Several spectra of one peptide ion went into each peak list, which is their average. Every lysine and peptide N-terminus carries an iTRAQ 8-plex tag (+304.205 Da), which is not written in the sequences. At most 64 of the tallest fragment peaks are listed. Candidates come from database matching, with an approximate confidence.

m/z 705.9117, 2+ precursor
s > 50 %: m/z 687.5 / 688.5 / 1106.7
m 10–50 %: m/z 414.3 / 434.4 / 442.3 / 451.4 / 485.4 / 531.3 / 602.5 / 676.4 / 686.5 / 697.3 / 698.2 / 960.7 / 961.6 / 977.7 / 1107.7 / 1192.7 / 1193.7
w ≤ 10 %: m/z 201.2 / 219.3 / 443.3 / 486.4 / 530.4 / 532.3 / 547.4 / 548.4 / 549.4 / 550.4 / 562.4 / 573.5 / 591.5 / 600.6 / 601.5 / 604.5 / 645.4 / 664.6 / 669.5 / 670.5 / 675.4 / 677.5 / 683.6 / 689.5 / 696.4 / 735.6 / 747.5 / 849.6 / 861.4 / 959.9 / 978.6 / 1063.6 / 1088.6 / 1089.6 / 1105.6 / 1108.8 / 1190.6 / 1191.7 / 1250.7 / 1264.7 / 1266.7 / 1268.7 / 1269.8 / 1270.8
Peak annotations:
| m/z | ion |
|---|---|
| 434.4 | b1 |
| 451.4 | y1 |
| 562.4 | b2 |
| 664.6 | y3 |
| 676.4 | b3 |
| 677.5 | b3+i |
| 697.3 | precursor-H2O^2 |
| 735.6 | y4 |
| 747.5 | b4 |
| 849.6 | y5 |
| 861.4 | b5 |
| 960.7 | b6 |
| 961.6 | b6+i |
| 977.7 | y6 |
| 978.6 | y6+i |
ID: EQNANVK
Assignment confidence: probable
PTMs: only the fixed ones
Theoretical neutral mass: 1409.8088 Da
Bonds covered: 6 of 6
Protein's organism: Arabidopsis thaliana
Order not fixed by the main ion series: none

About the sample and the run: Organism(s): Arabidopsis thaliana. Spectra were acquired by CID fragmentation. Expect fragment mass errors of up to 0.5 m/z.